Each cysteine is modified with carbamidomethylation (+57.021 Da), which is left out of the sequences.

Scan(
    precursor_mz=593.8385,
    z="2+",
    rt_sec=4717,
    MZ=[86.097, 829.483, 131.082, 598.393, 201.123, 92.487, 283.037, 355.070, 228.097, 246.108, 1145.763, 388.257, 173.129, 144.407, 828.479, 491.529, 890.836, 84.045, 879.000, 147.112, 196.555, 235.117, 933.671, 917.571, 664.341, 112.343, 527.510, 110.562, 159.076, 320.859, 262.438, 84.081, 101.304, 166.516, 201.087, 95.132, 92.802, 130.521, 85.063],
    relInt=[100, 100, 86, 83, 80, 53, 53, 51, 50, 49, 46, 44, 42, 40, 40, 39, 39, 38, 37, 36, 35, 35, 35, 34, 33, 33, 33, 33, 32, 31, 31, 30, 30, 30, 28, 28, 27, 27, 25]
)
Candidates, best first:
1) SASLTEPLAGLK (confidence 99%)
Mods: none
Molecular formula: C52H91N13O18
Mass error: +1.6 ppm
Share of listed intensity explained: 35%
Bonds covered: 6 of 11
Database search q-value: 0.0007
From protein: Ubiquinol-cytochrome c reductase core protein 2a (LOC115576375, A0A671XZB4)
Residues: 57-68
Protein's organism: Sparus aurata
Observed mass: 1185.662 Da
Annotated peaks: [(84.045, "imm. E-H2O"), (84.081, "imm. K-NH3"), (86.097, "imm. L/I"), (131.082, "a2+"), (147.112, "y1+"), (159.076, "b2+"), (228.097, "b3-H2O+"), (246.108, "b3+"), (388.257, "y4+"), (598.393, "y6+"), (828.479, "y8+")]

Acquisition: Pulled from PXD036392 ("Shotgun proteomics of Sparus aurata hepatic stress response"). Source organism: Sparus aurata. Sample conditions: material: liver; trial: net handling; time: 45 days. The proteins had been digested by trypsin. The peptides were measured on Q Exactive.